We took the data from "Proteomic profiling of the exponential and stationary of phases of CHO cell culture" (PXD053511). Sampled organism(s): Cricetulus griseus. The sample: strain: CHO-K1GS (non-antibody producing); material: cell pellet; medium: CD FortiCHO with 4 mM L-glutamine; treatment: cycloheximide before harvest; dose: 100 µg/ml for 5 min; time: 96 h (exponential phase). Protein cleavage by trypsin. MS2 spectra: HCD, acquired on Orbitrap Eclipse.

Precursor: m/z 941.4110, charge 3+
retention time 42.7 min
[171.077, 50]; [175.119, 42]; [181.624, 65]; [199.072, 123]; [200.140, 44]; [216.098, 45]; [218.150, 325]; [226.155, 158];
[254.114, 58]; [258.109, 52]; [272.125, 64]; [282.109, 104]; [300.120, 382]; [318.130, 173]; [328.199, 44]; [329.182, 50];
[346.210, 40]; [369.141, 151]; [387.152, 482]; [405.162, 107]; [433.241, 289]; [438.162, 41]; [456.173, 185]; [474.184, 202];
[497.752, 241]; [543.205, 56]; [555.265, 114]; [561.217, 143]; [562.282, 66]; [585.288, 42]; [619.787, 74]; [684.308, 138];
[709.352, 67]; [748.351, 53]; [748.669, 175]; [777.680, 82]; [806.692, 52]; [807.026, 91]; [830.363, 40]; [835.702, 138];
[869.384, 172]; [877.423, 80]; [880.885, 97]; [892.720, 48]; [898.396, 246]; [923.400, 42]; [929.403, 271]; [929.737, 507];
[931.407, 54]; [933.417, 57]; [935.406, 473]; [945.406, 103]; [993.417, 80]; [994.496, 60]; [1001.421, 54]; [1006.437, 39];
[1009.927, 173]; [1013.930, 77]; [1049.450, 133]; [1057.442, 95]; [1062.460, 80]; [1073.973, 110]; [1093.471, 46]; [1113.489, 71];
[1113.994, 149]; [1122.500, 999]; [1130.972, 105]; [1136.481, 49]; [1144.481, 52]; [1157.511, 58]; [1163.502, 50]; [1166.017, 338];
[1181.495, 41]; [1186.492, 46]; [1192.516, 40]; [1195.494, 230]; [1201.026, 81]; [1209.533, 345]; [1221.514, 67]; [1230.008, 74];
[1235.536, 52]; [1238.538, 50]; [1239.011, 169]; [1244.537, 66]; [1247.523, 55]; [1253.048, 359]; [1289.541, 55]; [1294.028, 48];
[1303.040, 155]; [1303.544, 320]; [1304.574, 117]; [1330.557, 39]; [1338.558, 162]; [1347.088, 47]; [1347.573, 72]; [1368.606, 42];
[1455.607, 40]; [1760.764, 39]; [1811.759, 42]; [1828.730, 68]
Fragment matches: {"218.15": "y2 +AK", "346.21": "y3 +Q", "433.24": "y4 +S", "562.28": "y5 +E", "709.35": "y6 +F", "994.50": "y8 +RE", "497.75": "y8²⁺", "555.27": "y9²⁺ +D", "619.79": "y10²⁺ +E", "684.31": "y11²⁺ +E", "830.36": "y13²⁺ +YE", "1760.76": "y14 +T", "880.89": "y14²⁺", "945.41": "y15²⁺ +E", "1009.93": "y16²⁺ +E", "1073.97": "y17²⁺ +K", "1122.50": "y18²⁺ +P", "1166.02": "y19²⁺ +S", "1209.53": "y20²⁺ +S", "1253.05": "y21²⁺ +S", "835.70": "y21³⁺", "869.38": "y22³⁺ +T", "1347.09": "y23²⁺ +S", "898.40": "y23³⁺", "318.13": "b3 +[+42.0106]-SST", "405.16": "b4 +S", "933.42": "b9", "1062.46": "b10 +E", "1163.50": "b11 +T", "1455.61": "b13 +YE", "1828.73": "b16 +EED", "1057.44": "b18²⁺ +RE", "1130.97": "b19²⁺ +F", "1195.49": "b20²⁺ +E", "1239.01": "b21²⁺ +S", "1303.04": "b22²⁺ +Q", "1338.56": "b23²⁺ +A", "200.14": "y2-H2O", "328.20": "y3-H2O", "329.18": "y3-NH3", "1001.42": "y16-NH3²⁺", "1113.49": "y18-H2O²⁺", "1113.99": "y18-NH3²⁺", "1157.51": "y19-NH3²⁺", "1201.03": "y20-NH3²⁺", "1244.54": "y21-NH3²⁺", "199.07": "b2-H2O", "300.12": "b3-H2O", "387.15": "b4-H2O", "474.18": "b5-H2O", "561.22": "b6-H2O", "1186.49": "b20-H2O²⁺", "1230.01": "b21-H2O²⁺", "1294.03": "b22-H2O²⁺", "935.41": "precursor-H2O³⁺", "216.10": "int. SQ", "226.16": "int. PK", "254.11": "int. SSP-H2O", "272.13": "int. SSP", "585.29": "int. PKEET", "748.35": "int. PKEETY", "1303.54": "b22²⁺ isotope"}
Putative IDs: {"[+42.0106]-SSTSSSPKEETYEEEDREFESQAK": "confident"}
Mods: acetylation on the N-terminus
Chemical formula: C116H176N30O52
Theoretical neutral mass: 2821.2050 Da
Bond coverage: 21 of 23
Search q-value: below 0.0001
Precursor neutral mass: 2821.211 Da
Order not shown by the fragments: Y12-E13, R17-E18